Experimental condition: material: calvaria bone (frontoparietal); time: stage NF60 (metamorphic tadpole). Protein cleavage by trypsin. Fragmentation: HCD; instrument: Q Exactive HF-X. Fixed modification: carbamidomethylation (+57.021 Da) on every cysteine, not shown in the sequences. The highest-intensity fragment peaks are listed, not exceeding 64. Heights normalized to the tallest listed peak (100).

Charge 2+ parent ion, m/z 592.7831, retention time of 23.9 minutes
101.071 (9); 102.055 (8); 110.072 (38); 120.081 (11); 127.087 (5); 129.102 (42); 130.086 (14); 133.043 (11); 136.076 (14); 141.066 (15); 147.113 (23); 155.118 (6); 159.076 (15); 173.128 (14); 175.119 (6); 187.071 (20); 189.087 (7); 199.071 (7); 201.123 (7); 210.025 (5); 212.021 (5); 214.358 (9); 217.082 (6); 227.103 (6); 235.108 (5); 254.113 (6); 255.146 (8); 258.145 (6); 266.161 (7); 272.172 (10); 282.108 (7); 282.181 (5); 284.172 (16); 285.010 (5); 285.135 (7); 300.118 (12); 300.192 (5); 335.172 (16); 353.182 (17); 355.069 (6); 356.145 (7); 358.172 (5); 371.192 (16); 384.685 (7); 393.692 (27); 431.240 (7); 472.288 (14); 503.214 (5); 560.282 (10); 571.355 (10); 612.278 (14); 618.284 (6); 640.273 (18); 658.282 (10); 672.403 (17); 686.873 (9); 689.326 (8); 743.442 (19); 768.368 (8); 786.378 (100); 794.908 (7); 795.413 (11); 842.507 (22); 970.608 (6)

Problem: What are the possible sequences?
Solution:
* [Gln->pyro-Glu]-QSTVPEEFHK | high

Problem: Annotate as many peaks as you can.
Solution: 786.38: y6, 129.10: y1-H2O, 110.07: Imm-H, 393.69: y6^2, 147.11: y1, 640.27: internal PEEFH, 284.17: y2, 130.09: y1-NH3, 300.12: b3, 120.08: Imm-F, 560.28: y4, 101.07: Imm-Q, 768.37: y6-H2O, 102.06: Imm-E, 689.33: y5, 356.15: internal PEE, 282.11: b3-H2O, 431.24: y3, 384.69: y6-H2O^2, 266.16: y2-H2O, 199.07: b2, 503.21: internal PEEF